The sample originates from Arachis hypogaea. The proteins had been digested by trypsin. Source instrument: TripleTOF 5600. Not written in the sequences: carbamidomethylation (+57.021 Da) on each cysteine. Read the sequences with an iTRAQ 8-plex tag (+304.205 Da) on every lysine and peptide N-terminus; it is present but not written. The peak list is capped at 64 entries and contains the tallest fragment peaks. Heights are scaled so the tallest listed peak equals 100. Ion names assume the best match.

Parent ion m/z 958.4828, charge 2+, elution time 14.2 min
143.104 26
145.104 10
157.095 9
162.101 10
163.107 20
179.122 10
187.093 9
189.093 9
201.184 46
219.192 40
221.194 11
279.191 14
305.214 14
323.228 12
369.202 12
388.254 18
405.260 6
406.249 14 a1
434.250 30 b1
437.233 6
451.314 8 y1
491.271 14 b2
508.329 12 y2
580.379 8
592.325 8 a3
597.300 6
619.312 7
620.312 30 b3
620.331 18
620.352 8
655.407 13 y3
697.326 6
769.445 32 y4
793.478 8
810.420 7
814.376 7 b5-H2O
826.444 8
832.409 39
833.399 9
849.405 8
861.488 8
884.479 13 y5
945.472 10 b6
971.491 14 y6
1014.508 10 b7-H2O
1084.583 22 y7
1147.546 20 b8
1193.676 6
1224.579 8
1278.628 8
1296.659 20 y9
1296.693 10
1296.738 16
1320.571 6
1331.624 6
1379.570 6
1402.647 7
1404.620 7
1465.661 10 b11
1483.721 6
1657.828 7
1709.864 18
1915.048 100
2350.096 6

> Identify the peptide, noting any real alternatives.
  EGEPDLSN[+0.9840]NFGK (confidence 0.98)

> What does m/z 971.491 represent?
m/z 971.491 is due to y6, that is, the last 6 residues (SNNFGK), charge 1+.

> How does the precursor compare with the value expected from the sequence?
The m/z calculates to 958.4965, so the error is -14.3 ppm.